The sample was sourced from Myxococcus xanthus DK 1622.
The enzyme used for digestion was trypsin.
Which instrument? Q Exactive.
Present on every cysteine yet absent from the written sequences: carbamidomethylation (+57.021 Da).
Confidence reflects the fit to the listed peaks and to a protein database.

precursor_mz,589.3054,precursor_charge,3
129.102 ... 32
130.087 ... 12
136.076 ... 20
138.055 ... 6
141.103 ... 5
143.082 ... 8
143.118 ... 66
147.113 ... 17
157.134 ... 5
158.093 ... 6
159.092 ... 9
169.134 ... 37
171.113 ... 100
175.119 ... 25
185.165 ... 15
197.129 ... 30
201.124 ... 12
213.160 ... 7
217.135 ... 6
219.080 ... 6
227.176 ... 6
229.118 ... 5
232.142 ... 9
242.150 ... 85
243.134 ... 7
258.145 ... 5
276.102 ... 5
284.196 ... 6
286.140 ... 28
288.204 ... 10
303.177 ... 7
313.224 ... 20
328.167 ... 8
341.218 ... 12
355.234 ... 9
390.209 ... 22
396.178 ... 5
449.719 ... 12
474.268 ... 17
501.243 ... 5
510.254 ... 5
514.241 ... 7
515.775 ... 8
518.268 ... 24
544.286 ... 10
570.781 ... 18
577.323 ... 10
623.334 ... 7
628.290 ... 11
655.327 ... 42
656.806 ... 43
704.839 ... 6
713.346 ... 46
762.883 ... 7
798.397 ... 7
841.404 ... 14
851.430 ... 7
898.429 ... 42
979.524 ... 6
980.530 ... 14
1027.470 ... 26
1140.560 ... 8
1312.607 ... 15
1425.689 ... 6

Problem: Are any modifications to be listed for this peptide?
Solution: No, nothing to report.

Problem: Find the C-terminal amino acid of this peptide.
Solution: R (arginine).

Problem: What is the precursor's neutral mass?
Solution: Take the m/z, subtract 1.00728, multiply what remains by 3, and you get 1764.894 Da.

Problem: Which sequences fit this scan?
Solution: VAAVLGDLEGWHQSAGR
Reliability: near certain

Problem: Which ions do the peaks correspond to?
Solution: 143.082 [internal AA]; 143.118 [a(2)]; 158.093 [y(1)-NH3]; 159.092 [imm W]; 171.113 [b(2)]; 175.119 [y(1)]; 185.165 [internal VL-CO]; 201.124 [internal DL-CO]; 213.160 [internal VL]; 229.118 [internal DL]; 232.142 [y(2)]; 242.150 [b(3)]; 243.134 [internal LE]; 284.196 [internal AVL]; 286.140 [internal LGD]; 303.177 [y(3)]; 313.224 [a(4)]; 328.167 [y(6)^2]; 341.218 [b(4)]; 355.234 [internal AAVL]; 390.209 [y(4)]; 449.719 [y(8)^2]; 501.243 [y(5)-NH3]; 514.241 [y(9)^2]; 518.268 [y(5)]; 570.781 [y(10)^2]; 628.290 [y(11)^2]; 655.327 [y(6)]; 656.806 [y(12)^2]; 704.839 [y(13)-NH3^2]; 713.346 [y(13)^2]; 762.883 [y(14)^2]; 798.397 [y(15)^2]; 841.404 [y(7)]; 898.429 [y(8)]; 1027.470 [y(9)]; 1140.560 [y(10)]; 1312.607 [y(12)]; 1425.689 [y(13)]

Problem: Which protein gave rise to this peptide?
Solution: Alpha-2-macroglobulin (MXAN_2974, Q1D840), residues 248 to 264.

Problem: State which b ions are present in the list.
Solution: b2, b3 and b4.